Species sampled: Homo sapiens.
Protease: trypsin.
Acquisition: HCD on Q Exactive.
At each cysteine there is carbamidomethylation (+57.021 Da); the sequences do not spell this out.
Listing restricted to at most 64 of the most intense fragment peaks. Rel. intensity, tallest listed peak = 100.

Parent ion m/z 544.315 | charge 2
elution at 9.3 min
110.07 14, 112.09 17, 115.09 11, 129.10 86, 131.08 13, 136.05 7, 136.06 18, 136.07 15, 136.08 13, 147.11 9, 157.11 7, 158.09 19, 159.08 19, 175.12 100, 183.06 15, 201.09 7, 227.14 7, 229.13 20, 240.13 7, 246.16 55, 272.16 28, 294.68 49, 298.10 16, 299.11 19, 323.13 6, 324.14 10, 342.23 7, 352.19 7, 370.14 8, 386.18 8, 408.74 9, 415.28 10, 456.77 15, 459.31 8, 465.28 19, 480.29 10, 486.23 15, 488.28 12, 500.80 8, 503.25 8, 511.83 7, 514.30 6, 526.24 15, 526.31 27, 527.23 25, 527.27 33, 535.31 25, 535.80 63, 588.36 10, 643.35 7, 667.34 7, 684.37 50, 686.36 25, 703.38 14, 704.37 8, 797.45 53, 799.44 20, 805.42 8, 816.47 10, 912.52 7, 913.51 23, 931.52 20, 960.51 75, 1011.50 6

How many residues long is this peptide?
Its length is 9 residues.

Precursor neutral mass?
1086.615 Da, from (m/z − 1.00728) × 2.

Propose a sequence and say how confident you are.
SALLDEKRR
Estimated confidence: high

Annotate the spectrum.
- R-NH3 immonium, 112.09
- a2, 131.08
- y1-H2O, 157.11
- y1-NH3, 158.09
- b2, 159.08
- y1, 175.12
- b3, 272.16
- y4++, 294.68
- y5++, 352.19
- y6++, 408.74
- y7-NH3++, 456.77
- y3, 459.31
- y7++, 465.28
- y8++, 500.80
- prec-H2O++, 535.31
- prec-NH3++, 535.80
- y4, 588.36
- y5-NH3, 686.36
- y5, 703.38
- y6-NH3, 799.44
- y6, 816.47
- y7-NH3, 912.52
- b8, 913.51

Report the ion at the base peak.
The peak at m/z 175.12 comes from y1, that is, the last residue (R), charge 1+.

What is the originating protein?
Myosin-10 (MYH10, P35580), residues 1725 to 1733.

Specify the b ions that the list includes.
b2, b3 and b8.